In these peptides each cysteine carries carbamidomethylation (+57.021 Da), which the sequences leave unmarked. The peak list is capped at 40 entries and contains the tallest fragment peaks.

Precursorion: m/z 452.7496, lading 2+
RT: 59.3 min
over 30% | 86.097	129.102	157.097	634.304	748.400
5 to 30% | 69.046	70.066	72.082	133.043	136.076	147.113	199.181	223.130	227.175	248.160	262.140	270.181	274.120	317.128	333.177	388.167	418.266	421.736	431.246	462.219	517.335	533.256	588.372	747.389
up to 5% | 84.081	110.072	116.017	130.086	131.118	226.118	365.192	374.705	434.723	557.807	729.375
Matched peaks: 72.082 is imm(V), 84.081 is imm(K-NH3), 86.097 is imm(L/I), 129.102 is a1, 130.086 is y1-NH3, 133.043 is imm(C(cam)), 147.113 is y1, 157.097 is b1, 248.160 is y2, 270.181 is VGI internal, 317.128 is b2, 374.705 is y7 2+, 388.167 is b3, 418.266 is y4, 517.335 is y5, 588.372 is y6, 748.400 is y7
Top candidate: (+43.01)-ICAVGITK (high)
Mods: carbamylation on the N-terminus; Chemical formula: C38H69N11O12S; Monoisotopic mass: 903.4848 Da; Precursor mass error: -0.2 ppm; Explained intensity: 66%; Bond coverage: 6 of 7; Taxon: Homo sapiens; Neutral mass: 903.485 Da; Residues whose order the peaks leave open: G5-I6

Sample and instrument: Sample species: Homo sapiens. Conditions of this sample: strain: U2OS; extract: His10-SUMO-2 conjugate purification (denaturing). Enzyme used for proteolysis: trypsin. Dissociation method: HCD.